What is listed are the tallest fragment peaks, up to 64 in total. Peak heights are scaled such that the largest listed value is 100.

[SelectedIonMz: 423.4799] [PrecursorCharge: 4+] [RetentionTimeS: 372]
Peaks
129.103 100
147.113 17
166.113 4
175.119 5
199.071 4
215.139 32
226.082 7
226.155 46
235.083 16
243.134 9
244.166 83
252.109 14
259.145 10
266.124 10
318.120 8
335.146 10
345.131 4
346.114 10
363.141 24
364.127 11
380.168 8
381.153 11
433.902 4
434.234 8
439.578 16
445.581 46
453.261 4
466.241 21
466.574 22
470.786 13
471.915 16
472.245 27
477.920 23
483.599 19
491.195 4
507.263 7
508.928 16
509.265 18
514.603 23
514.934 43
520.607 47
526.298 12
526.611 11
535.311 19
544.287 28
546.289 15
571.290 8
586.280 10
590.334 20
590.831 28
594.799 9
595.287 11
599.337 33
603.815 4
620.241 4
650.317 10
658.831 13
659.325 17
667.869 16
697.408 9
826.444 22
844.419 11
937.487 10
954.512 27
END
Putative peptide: LENHQENLRGQKPK
Est. probability: 99%
Close rivals: none
Chemical formula: C71H119N25O23
Calculated mass: 1689.8911 Da
Error: -0.3 ppm
Intensity explained: 47%
Bonds covered: 8 of 13
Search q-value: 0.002
Protein match: Cell growth-regulating nucleolar protein (Lyar, Q08288)
Position in protein: 205-218
Organism: Mus musculus
Precursor neutral mass: 1689.890 Da
Residues whose order the peaks leave open: N7-K12
Assignments:
129.103 → y1-H2O
244.166 → y2
226.155 → y2-H2O
445.581 → y11+++
599.337 → y10++
215.139 → a2
590.831 → y10-NH3++
363.141 → internal ENH-H2O
590.334 → y10-H2O++
535.311 → y9++
483.599 → y12+++
147.113 → y1
667.869 → y11++
470.786 → y8++
526.298 → y9-H2O++
526.611 → y13+++
381.153 → internal ENH
243.134 → b2
380.168 → internal NHQ

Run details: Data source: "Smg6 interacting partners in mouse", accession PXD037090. Organism(s): Mus musculus. Conditions of this sample: material: testis lysate; treatment: immunoprecipitation with anti-SMG6. Proteins were cut into peptides with trypsin. Instrument: LTQ Orbitrap Elite, HCD.